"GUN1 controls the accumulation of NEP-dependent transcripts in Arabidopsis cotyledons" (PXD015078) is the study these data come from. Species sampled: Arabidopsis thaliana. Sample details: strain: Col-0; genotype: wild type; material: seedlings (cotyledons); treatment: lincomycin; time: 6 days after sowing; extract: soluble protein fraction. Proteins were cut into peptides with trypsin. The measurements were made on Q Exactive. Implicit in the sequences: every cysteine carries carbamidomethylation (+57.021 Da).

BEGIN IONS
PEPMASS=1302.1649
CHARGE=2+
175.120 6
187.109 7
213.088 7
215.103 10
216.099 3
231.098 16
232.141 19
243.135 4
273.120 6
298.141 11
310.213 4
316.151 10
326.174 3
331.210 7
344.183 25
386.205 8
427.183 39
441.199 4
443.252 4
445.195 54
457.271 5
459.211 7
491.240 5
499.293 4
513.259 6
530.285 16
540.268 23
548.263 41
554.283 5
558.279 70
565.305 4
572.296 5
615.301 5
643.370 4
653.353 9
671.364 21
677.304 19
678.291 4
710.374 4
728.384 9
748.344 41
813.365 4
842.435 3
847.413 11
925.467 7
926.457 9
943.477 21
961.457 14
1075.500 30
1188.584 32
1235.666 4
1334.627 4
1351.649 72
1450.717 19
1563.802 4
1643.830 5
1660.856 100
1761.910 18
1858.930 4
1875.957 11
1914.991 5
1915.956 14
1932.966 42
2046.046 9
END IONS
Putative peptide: DVTELIGNTPLVYLNNVAEGCVGR
Reliability: secure
Elemental formula: C112H183N31O38S
Theoretical neutral mass: 2602.3061 Da
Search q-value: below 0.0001
Measured neutral mass: 2602.315 Da
Order not fixed by the main ion series: D1-V2
Peaks accounted for:
- 175.120: y1 +R
- 232.141: y2 +G
- 331.210: y3 +V
- 491.240: y4 +C
- 548.263: y5 +G
- 677.304: y6 +E
- 748.344: y7 +A
- 847.413: y8 +V
- 961.457: y9 +N
- 1075.500: y10 +N
- 1188.584: y11 +L
- 1351.649: y12 +Y
- 1450.717: y13 +V
- 1563.802: y14 +L
- 1660.856: y15 +P
- 1761.910: y16 +T
- 1875.957: y17 +N
- 1932.966: y18 +G
- 2046.046: y19 +I
- 215.103: b2 +DV
- 316.151: b3 +T
- 445.195: b4 +E
- 558.279: b5 +L
- 671.364: b6 +I
- 728.384: b7 +G
- 842.435: b8 +N
- 943.477: b9 +T
- 1334.627: y12-NH3
- 1643.830: y15-NH3
- 1858.930: y17-NH3
- 1915.956: y18-NH3
- 298.141: b3-H2O
- 427.183: b4-H2O
- 540.268: b5-H2O
- 653.353: b6-H2O
- 710.374: b7-H2O
- 925.467: b9-H2O
- 926.457: b9-NH3
- 1235.666: b12-NH3
- 187.109: a2
- 530.285: a5
- 643.370: a6
- 213.088: TE-H2O internal
- 216.099: NT internal
- 231.098: TE internal
- 243.135: EL internal
- 273.120: GNT internal
- 310.213: PLV internal
- 326.174: TEL-H2O internal
- 344.183: TEL internal
- 386.205: IGNT internal
- 443.252: VTEL internal
- 457.271: TELI internal